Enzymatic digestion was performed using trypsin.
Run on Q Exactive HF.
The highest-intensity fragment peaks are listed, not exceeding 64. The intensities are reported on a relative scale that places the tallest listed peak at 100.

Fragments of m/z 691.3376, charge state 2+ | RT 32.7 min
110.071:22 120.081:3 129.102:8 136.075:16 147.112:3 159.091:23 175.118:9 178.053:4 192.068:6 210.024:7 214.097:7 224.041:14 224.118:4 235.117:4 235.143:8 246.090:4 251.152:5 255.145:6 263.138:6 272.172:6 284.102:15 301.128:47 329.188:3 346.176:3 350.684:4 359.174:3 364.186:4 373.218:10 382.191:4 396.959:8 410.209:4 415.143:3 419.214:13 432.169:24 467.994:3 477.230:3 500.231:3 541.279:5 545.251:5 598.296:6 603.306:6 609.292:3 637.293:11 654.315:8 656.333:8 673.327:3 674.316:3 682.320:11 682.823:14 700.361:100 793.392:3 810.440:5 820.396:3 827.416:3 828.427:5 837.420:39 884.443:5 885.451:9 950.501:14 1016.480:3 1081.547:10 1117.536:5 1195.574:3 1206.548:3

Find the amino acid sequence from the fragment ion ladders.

Precursor (2+) at m/z 691.3376: neutral mass 1380.661 Da.

y series, read from the C-terminus, starting from water plus a proton (19.018):
y1 175.118: +156.100 = R
y2 272.172: +97.054 = P
y3 373.218: +101.046 = T
y5 603.306: +230.088 = a gap that could be E + T
y6 700.361: +97.055 = P
y7 837.420: +137.059 = H
y8 950.501: +113.081 = L/I
y9 1081.547: +131.046 = M
The whole peptide (MH+) lies 300.12 above the last y ion, matching a gap that could be H + Y, or N + W

b ladder, starting at 1.007 for a proton, read from the N-terminus:
b2 301.128: +300.121 = a gap that could be H + Y, or N + W
b3 432.169: +131.041 = M
b4 545.251: +113.082 = L/I

The steps fix [300.121 Da]MLHP[230.088 Da]TPR, where a mass stands for residues that they leave open. L stands for leucine or isoleucine, which have the same mass.

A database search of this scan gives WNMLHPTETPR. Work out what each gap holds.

Gap 300.121 -> WN (300.122)
Gap 230.088 -> TE (230.090)
Total: 1380.661 Da calculated, 1380.661 Da from the precursor.

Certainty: 99%
Identified fragments: 700.361: y6, 301.128: b2, 837.420: y7, 432.169: b3, 159.091: imm W, 110.071: imm H, 284.102: b2-NH3, 950.501: y8, 682.823: parent-NH3^2+, 419.214: y7^2+, 373.218: y3, 1081.547: y9, 175.118: y1, 255.145: y2-NH3, 272.172: y2, 603.306: y5, 598.296: y10^2+, 545.251: b4, 541.279: y9^2+, 410.209: y7-H2O^2+, 382.191: int(MLH), 235.117: int(HP), 350.684: y6^2+, 246.090: int(NM), 359.174: int(NML), 820.396: y7-NH3, 415.143: b3-NH3